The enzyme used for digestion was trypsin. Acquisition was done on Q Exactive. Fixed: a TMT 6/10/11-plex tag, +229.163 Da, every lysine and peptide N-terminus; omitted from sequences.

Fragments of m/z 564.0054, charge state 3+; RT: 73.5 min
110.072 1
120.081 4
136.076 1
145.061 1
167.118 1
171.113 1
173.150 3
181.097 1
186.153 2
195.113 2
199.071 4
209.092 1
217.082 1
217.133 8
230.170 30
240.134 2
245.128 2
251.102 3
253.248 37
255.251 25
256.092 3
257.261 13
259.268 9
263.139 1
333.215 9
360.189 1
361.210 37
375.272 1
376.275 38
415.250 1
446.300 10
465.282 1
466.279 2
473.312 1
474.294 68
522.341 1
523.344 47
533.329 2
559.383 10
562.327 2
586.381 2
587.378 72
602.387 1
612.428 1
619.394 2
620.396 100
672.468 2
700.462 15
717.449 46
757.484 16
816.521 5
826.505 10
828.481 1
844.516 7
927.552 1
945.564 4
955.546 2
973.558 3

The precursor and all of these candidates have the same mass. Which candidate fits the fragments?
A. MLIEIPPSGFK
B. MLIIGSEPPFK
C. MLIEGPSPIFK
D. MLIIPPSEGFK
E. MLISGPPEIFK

Answer: B

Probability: 0.99
Peak annotations: F immonium = 120.081 | int. GS = 145.061 | int. PP-CO = 167.118 | int. IG = 171.113 | int. PP = 195.113 | int. SE-H2O = 199.071 | int. SE = 217.082 | int. PF-CO = 217.133 | whole tag = 230.170 | int. PF = 245.128 | a1 = 333.215 | b1 = 361.210 | y1 = 376.275 | a2 = 446.300 | b2 = 474.294 | y2 = 523.344 | a3 = 559.383 | b3 = 587.378 | y3-H2O = 602.387 | y3 = 620.396 | a4 = 672.468 | b4 = 700.462 | y4 = 717.449 | b5 = 757.484 | a6 = 816.521 | b6-H2O = 826.505 | y5-H2O = 828.481 | b6 = 844.516 | a7 = 945.564 | b7-H2O = 955.546 | b7 = 973.558